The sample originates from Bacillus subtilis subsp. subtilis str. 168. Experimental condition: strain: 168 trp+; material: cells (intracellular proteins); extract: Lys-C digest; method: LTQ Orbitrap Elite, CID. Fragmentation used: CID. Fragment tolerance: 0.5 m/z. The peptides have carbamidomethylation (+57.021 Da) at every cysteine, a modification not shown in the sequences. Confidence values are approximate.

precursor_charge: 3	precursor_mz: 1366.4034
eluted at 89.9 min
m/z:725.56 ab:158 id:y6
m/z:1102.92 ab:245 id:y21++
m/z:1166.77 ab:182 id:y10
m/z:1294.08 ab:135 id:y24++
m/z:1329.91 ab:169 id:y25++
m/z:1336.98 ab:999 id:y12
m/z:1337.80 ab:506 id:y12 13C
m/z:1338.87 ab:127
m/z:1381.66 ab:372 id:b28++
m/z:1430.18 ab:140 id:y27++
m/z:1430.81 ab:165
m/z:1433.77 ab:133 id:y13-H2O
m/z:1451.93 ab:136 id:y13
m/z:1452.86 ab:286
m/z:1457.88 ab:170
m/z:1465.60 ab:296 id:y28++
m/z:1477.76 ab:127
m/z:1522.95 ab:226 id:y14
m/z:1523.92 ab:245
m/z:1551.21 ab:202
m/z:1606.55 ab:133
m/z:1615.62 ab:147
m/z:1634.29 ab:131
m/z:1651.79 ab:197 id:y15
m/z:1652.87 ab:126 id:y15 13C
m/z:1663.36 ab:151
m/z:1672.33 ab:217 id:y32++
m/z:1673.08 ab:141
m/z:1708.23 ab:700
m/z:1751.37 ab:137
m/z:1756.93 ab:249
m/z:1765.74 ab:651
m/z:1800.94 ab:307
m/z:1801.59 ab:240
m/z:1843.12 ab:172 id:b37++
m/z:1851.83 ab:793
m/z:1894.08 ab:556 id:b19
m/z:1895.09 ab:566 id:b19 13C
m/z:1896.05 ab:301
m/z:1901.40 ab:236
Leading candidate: ALIVTADANEAVALSARNIPGVTVVEAN[Deamidated]GINVLDVVNHEK
Posterior probability: 80%
Other candidates: none found
Precursor neutral mass: 4096.188 Da